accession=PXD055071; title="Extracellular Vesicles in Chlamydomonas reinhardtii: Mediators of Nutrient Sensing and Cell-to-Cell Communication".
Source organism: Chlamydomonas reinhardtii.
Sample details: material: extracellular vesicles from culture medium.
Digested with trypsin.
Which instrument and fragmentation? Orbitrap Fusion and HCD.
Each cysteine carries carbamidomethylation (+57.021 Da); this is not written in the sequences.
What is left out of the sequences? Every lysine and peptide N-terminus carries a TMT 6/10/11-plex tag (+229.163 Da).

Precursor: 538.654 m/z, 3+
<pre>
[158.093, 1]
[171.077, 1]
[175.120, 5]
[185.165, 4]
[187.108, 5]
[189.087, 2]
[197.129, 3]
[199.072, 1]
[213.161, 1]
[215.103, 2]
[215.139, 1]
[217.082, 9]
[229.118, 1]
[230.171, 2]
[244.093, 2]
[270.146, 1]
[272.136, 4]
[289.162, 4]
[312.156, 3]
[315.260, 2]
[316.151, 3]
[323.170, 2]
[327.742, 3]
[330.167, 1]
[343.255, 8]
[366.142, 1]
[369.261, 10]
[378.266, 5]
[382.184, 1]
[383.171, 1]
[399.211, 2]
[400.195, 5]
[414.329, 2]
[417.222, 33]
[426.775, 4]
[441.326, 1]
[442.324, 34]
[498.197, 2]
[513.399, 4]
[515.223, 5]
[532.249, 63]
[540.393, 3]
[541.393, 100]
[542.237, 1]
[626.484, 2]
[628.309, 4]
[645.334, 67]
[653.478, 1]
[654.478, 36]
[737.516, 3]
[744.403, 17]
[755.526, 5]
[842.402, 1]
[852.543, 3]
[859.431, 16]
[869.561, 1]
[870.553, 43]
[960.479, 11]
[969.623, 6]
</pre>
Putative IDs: {"LVVITDVIDQNR": 0.99}
Chemical formula: C68[13C]4H125N18[15N]O22
Share of listed intensity explained: 94%
Organism: Chlamydomonas reinhardtii
Precursor neutral mass: 1612.940 Da
Order not fixed by the main ion series: none
Assigned peaks: 158.093 = y1-NH3, 175.120 = y1, 185.165 = internal VI-CO, 187.108 = internal DV-CO, 189.087 = internal TD-CO, 197.129 = internal IT-H2O, 199.072 = internal TD-H2O, 213.161 = internal VI, 215.103 = internal DV, 215.139 = internal IT, 217.082 = internal TD, 229.118 = internal ID, 230.171 = cleaved tag, 244.093 = internal DQ, 272.136 = y2-NH3, 289.162 = y2, 312.156 = internal ITD-H2O, 315.260 = a1, 316.151 = internal TDV, 323.170 = y5++, 330.167 = internal ITD, 343.255 = b1, 399.211 = y3-H2O, 400.195 = y3-NH3, 414.329 = a2, 417.222 = y3, 442.324 = b2, 513.399 = a3, 515.223 = y4-NH3, 532.249 = y4, 541.393 = b3, 626.484 = a4, 628.309 = y5-NH3, 645.334 = y5, 654.478 = b4, 737.516 = b5-H2O, 744.403 = y6, 755.526 = b5, 842.402 = y7-NH3, 852.543 = b6-H2O, 859.431 = y7, 870.553 = b6, 960.479 = y8, 969.623 = b7